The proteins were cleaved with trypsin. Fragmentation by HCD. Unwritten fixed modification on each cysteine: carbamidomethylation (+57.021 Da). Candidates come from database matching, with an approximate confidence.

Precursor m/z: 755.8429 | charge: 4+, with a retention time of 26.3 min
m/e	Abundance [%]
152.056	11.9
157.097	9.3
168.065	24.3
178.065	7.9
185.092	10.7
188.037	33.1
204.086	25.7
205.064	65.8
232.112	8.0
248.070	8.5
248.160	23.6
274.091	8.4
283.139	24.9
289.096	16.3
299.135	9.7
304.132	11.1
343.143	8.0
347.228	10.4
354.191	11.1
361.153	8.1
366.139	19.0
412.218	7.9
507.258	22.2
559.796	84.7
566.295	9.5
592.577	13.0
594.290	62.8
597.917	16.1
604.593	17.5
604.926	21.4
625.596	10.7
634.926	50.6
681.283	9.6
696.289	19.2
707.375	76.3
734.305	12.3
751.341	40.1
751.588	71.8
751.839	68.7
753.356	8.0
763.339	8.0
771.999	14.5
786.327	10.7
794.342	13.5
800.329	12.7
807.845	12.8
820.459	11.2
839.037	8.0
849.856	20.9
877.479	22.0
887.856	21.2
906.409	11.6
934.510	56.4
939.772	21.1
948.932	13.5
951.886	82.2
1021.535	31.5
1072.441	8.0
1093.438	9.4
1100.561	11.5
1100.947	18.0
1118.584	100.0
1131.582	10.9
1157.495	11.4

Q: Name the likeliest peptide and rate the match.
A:
- GM[+15.9949]VCQEHSCKPGQVCQPSGGILSCVTK | firm, 99%

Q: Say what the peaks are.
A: [(1118.58, "y11"), (559.80, "y11^2"), (951.89, "b16^2"), (707.38, "y6"), (751.59, "parent-NH3^4"), (751.84, "parent-NH3^4 M+1"), (205.06, "b2"), (594.29, "y5"), (934.51, "y9"), (634.93, "b16^3"), (751.34, "parent-H2O^4"), (1021.54, "y10"), (283.14, "internal PGQ"), (248.16, "y2"), (507.26, "y4"), (877.48, "y8"), (887.86, "b15^2"), (696.29, "b18^3"), (1100.95, "b20^2"), (289.10, "internal CQ"), (772.00, "b21^3"), (807.85, "b14^2"), (734.31, "b20^3"), (906.41, "y24^3"), (1157.50, "b21^2"), (820.46, "y7"), (304.13, "b3"), (354.19, "y6^2"), (185.09, "internal PS"), (347.23, "y3"), (299.14, "internal PSGG"), (157.10, "internal PS-CO"), (248.07, "internal SC"), (361.15, "internal LSC"), (343.14, "internal LSC-H2O"), (1072.44, "b19^2"), (412.22, "internal PSGGI")]

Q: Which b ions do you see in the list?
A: b2, b3, b14, b15, b16, b18, b19, b20 and b21.